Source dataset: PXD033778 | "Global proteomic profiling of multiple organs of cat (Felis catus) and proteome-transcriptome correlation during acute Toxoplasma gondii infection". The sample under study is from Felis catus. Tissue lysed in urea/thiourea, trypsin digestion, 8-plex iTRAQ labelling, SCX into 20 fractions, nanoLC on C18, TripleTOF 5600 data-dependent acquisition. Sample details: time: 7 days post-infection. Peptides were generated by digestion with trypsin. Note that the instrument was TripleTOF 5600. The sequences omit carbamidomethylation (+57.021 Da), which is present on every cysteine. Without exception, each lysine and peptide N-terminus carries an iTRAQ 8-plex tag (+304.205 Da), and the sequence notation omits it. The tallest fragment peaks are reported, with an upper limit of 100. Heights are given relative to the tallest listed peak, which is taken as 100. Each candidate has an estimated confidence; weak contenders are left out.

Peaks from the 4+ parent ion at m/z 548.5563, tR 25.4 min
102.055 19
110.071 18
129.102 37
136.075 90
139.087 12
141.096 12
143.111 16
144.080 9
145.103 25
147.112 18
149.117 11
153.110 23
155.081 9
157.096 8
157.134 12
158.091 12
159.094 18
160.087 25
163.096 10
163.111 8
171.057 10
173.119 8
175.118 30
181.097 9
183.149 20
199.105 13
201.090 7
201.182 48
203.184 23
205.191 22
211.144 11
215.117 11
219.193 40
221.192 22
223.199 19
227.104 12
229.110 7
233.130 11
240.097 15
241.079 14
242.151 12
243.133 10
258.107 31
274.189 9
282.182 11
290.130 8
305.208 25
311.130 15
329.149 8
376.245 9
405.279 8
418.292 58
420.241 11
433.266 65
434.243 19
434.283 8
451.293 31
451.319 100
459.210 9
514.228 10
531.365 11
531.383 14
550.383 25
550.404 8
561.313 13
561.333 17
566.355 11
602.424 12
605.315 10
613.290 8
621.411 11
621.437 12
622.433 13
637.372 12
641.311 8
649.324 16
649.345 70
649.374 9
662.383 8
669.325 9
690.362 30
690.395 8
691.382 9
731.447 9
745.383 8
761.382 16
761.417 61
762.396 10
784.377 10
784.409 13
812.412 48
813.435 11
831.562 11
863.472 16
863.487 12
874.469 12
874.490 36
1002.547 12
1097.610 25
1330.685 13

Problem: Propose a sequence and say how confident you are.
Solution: QQEALQEQAALEPK
Certainty: firm

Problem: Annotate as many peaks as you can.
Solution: 451.319 y1, 433.266 b1, 561.333 b2, 690.362 b3, 761.417 b4, 874.490 b5, 1002.547 b6, 1330.685 b9, 434.283 y1-17, 405.279 a1, 662.383 a3, 102.055 imm(E)

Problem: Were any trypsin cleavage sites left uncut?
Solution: Zero missed sites.

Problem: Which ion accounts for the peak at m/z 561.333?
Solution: The peak at m/z 561.333 is assigned to b2, which represents the first 2 residues (QQ), charge 1+.

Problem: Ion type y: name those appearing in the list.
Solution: y1.